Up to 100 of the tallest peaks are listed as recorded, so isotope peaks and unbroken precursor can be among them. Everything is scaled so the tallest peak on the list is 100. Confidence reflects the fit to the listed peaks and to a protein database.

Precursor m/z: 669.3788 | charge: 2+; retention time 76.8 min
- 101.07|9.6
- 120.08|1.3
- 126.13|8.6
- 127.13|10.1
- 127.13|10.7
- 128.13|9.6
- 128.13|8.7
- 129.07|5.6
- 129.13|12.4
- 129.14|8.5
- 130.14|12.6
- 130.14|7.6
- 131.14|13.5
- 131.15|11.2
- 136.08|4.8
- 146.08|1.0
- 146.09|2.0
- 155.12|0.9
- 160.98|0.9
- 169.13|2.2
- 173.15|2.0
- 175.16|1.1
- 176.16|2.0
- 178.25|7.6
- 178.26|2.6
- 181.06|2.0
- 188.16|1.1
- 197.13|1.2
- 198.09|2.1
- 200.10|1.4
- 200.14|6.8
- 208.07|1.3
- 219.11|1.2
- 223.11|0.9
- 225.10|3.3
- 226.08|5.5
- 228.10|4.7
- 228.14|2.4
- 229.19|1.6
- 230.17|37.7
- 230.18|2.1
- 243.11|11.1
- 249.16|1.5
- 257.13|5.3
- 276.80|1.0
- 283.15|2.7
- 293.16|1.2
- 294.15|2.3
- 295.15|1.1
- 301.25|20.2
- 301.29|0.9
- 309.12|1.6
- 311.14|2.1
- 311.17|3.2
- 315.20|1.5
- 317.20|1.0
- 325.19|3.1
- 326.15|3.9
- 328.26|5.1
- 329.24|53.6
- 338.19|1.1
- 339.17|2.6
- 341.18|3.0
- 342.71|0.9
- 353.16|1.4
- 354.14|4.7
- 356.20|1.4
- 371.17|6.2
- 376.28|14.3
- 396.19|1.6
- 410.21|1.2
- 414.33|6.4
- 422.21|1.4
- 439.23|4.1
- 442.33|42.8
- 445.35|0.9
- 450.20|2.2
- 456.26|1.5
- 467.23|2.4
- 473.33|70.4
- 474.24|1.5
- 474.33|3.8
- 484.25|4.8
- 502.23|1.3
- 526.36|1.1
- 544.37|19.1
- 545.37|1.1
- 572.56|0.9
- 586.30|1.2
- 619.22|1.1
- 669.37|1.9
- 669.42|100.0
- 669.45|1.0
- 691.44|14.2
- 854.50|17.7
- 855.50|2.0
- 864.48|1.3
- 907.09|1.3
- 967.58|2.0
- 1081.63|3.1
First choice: GAQNIYFAPK(tmt)
Match confidence: 99%
Close rivals: none found
PTMs: a TMT 6/10/11-plex tag on K10; Formula: C60[13C]4H97N14[15N]O16; Calculated mass: 1336.7342 Da; Cleavages seen: 7 of 9; From protein: Putative cell wall binding repeat 2-containing protein (Dhaf_4483, B8FWI6); Position in protein: 1063-1072
Assignments: 376.28 = y1 | 473.33 = y2 | 544.37 = y3 | 691.44 = y4 | 854.50 = y5 | 967.58 = y6 | 1081.63 = y7 | 257.13 = b3 | 371.17 = b4 | 484.25 = b5 | 526.36 = y3-H2O | 353.16 = b4-H2O | 354.14 = b4-NH3 | 467.23 = b5-NH3 | 101.07 = a2 | 456.26 = a5 | 356.20 = QNI internal | 120.08 = immonium F | 136.08 = immonium Y | 230.17 = cleaved tag | 126.13 = tag reporter | 127.13 = tag reporter | 127.13 = tag reporter | 128.13 = tag reporter | 128.13 = tag reporter | 129.13 = tag reporter | 129.14 = tag reporter | 130.14 = tag reporter | 130.14 = tag reporter | 131.14 = tag reporter | 131.15 = tag reporter | 474.33 = y2 iso1 | 545.37 = y3 iso1 | 855.50 = y5 iso1

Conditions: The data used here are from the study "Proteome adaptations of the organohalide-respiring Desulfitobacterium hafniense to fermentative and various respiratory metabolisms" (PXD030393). Species sampled: Desulfitobacterium hafniense DCB-2. The sample: strain: DCB-2; material: cells; extract: OFF-Gel peptide fraction; fraction: 08. Digested with trypsin. Spectra were acquired by HCD fragmentation; the instrument was Orbitrap Fusion Lumos.